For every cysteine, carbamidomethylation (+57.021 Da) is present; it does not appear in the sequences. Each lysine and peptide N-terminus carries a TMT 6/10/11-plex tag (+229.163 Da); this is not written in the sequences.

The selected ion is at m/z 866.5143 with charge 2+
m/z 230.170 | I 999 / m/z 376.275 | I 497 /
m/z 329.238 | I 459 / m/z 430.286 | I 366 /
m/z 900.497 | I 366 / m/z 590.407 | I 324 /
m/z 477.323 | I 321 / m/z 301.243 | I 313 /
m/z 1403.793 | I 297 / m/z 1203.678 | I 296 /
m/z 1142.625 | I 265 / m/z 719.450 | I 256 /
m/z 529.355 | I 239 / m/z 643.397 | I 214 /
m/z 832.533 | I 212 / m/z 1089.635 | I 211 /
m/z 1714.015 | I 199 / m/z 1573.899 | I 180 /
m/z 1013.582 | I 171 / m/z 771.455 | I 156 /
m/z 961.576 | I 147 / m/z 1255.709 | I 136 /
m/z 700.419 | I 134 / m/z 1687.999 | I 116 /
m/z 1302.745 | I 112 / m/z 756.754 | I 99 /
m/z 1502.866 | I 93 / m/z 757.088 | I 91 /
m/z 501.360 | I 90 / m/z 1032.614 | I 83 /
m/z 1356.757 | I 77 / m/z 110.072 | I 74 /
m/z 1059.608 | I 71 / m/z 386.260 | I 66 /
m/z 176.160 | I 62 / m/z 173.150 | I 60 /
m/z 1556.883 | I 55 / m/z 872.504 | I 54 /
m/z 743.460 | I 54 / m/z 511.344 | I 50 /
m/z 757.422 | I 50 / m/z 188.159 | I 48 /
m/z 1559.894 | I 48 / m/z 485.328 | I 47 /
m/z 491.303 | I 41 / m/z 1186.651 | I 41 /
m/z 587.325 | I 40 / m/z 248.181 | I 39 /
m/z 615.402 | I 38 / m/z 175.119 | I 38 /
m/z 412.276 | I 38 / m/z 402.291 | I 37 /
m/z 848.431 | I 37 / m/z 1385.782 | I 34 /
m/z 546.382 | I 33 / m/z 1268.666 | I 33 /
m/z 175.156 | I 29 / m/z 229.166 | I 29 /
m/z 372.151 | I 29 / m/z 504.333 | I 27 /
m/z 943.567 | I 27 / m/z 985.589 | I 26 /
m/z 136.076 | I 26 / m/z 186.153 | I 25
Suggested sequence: VTVNGAEIELTK (prob. 99%)
Modified residues: only the fixed ones
Theoretical neutral mass: 1731.0184 Da
Share of listed intensity explained: 80%
From protein: Response regulator ArlR (arlR, P0C000)
Location: 139-150
Taxon: Staphylococcus aureus
Fragment annotation: y1 at 376.275, y2 at 477.323, y3 at 590.407, y4 at 719.450, y5 at 832.533, y6 at 961.576, y7 at 1032.614, y8 at 1089.635, y9 at 1203.678, y10 at 1302.745, y11 at 1403.793, b1 at 329.238, b2 at 430.286, b3 at 529.355, b4 at 643.397, b5 at 700.419, b6 at 771.455, b7 at 900.497, b8 at 1013.582, b9 at 1142.625, b10 at 1255.709, b11 at 1356.757, y6-H2O at 943.567, y9-NH3 at 1186.651, y11-H2O at 1385.782, b2-H2O at 412.276, b3-H2O at 511.344, a1 at 301.243, a2 at 402.291, a3 at 501.360, a4 at 615.402, a6 at 743.460, a7 at 872.504, a8 at 985.589, internal NGAE at 372.151, whole tag at 230.170

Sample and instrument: The sample under study is from Staphylococcus aureus. Experimental condition: tmt mix: ticagrelor doses and temperatures (2D thermal proteome profiling). The peptides come from proteins digested with trypsin. These spectra were measured on Q Exactive.